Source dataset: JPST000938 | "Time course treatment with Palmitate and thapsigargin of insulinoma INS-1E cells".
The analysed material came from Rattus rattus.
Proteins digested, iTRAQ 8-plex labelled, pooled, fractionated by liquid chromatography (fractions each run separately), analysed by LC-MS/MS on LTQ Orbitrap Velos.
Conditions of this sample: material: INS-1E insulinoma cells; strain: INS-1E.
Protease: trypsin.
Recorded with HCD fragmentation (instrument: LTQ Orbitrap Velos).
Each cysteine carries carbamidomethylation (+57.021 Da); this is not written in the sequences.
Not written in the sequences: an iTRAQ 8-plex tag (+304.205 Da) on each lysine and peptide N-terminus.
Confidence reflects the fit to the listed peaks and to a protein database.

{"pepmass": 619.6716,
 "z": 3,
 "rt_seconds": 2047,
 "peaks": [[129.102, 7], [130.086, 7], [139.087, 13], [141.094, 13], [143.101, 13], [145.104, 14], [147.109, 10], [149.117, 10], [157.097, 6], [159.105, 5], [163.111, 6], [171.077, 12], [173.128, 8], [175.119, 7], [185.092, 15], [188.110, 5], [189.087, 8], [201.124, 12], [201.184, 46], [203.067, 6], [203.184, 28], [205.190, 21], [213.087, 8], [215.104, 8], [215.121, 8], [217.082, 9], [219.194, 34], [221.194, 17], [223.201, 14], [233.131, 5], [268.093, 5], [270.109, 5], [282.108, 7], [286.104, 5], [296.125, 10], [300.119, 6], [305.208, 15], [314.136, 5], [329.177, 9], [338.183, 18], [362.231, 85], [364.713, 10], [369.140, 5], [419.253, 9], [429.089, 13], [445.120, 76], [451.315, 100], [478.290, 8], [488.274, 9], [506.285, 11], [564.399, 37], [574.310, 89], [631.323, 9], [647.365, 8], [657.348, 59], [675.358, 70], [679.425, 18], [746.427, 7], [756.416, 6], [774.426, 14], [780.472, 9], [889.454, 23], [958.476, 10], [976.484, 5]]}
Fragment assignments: 451.32 y1 +K; 564.40 y2 +I; 679.43 y3 +D; 780.47 y4 +T; 362.23 b1 +G; 574.31 b3 +PD; 675.36 b4 +T; 774.43 b5 +V; 889.45 b6 +D; 976.48 b7 +S; 657.35 b4-H2O; 756.42 b5-H2O; 958.48 b7-H2O; 647.37 a4; 746.43 a5; 171.08 internal-ST-H2O; 173.13 internal-TV-CO; 185.09 internal-PD-CO; 189.09 internal-ST; 201.12 internal-TV; 203.07 internal-DS; 213.09 internal-PD; 215.10 internal-VD; 217.08 internal-DT; 296.13 internal-PDT-H2O; 314.14 internal-PDT; 305.21 cleaved tag
Rank 1: GPDTVDSTTDIK
Match confidence: 99%
Formula: C65[13C]14H133N19[15N]2O29; Precursor error: -3.2 ppm; Measured neutral mass: 1855.993 Da